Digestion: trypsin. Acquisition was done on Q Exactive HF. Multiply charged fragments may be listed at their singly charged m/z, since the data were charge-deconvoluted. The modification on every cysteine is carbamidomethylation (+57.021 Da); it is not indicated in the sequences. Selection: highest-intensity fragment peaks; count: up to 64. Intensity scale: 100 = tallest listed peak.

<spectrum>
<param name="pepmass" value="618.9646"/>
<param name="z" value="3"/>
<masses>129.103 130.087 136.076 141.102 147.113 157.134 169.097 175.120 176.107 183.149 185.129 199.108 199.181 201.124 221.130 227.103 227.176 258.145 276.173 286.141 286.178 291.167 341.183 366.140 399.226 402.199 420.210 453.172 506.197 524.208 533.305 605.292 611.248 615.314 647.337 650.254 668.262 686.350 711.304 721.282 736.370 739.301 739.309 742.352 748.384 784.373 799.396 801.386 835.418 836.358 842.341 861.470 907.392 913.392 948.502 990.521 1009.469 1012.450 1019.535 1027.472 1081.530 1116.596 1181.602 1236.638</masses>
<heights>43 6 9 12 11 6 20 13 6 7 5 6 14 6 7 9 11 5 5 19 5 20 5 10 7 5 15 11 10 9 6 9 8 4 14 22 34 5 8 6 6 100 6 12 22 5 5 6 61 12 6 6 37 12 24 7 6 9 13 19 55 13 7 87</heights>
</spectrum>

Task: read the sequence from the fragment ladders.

Precursor m/z 618.9646, charge 3+, neutral mass 1853.872 Da.

Here is the y series, read from the C-terminus and starting from water plus a proton (19.018):
y1 147.113: +128.095 = K
y3 291.167: +144.054 = a gap that may be G + S (this step gives no order)
y4 420.210: +129.043 = E
y6 647.337: +227.127 = a gap that may be A + R, or L/I + N, or Q + V (this step gives no order)
y7 748.384: +101.047 = T
y8 835.418: +87.034 = S
y9 948.502: +113.084 = L/I
y10 1019.535: +71.033 = A
y11 1116.596: +97.061 = P
From the final y ion to the full peptide (MH+): 738.28 = unidentified residues

For the b series, read from the N-terminus and start from a proton (1.007):
b 366.140: +365.133 = unidentified residues
b 453.172: +87.032 = S
b 524.208: +71.036 = A
b 611.248: +87.040 = S
b 668.262: +57.014 = G
b 739.301: +71.039 = A
b 836.358: +97.057 = P
b 907.392: +71.034 = A

These steps get as far as (365.133 Da)SASGAPALST(227.127 Da)E(144.054 Da)K, leaving the gaps open. Each L may be isoleucine.

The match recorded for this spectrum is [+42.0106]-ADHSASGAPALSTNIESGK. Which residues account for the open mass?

The gap of 365.133 is [+42.0106]-ADH, calculated 365.134.
The gap of 227.127 is NI, calculated 227.127.
The gap of 144.054 is SG, calculated 144.053.
Peptide mass: 1853.876 Da (calculated).

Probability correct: 99%
Peak assignments: 129.10 is y1-H2O, 130.09 is y1-NH3, 141.10 is internal-AP-CO, 147.11 is y1, 157.13 is internal-AL-CO, 169.10 is internal-AP, 185.13 is internal-AL, 201.12 is internal-LS, 258.15 is y5-H2O(2+), 291.17 is y3, 366.14 is b3, 402.20 is y4-H2O, 420.21 is y4, 453.17 is b4, 506.20 is b5-H2O, 524.21 is b5, 611.25 is b6, 647.34 is y6, 650.25 is b7-H2O, 668.26 is b7, 711.30 is a8, 721.28 is b8-H2O, 736.37 is y16-H2O(2+), 739.30 is b8, 748.38 is y7, 835.42 is y8, 836.36 is b9, 907.39 is b10, 948.50 is y9, 1019.54 is y10, 1116.60 is y11